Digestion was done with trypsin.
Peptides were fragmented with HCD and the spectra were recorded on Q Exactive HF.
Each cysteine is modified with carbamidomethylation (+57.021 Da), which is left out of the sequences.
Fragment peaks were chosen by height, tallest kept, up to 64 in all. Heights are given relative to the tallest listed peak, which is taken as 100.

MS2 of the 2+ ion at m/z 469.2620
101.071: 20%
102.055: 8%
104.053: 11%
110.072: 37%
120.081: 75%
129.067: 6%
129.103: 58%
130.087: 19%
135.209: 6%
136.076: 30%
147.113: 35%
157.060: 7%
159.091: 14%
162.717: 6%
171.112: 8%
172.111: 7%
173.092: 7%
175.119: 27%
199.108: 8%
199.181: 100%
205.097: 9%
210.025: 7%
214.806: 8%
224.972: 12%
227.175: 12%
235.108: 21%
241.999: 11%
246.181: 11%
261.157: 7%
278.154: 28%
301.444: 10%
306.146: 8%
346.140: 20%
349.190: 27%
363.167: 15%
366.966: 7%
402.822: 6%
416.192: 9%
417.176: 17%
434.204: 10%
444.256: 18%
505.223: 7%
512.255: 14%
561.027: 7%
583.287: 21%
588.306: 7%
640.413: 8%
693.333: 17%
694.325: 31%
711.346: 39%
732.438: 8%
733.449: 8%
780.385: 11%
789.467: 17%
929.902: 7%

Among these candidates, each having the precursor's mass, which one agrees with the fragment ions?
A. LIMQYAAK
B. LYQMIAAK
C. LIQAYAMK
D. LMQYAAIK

C; LIQAYAMK. b and y ion matches: 3 for A, 1 for B, 7 for C and 1 for D.

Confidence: very strong, 99%
Explained peaks: 101.071 = immonium Q | 104.053 = immonium M | 129.103 = y1-H2O | 130.087 = y1-NH3 | 136.076 = immonium Y | 147.113 = y1 | 199.181 = a2 | 227.175 = b2 | 278.154 = y2 | 306.146 = int. AYA | 349.190 = y3 | 363.167 = int. QAY | 434.204 = int. QAYA | 512.255 = y4 | 583.287 = y5 | 694.325 = y6-NH3 | 711.346 = y6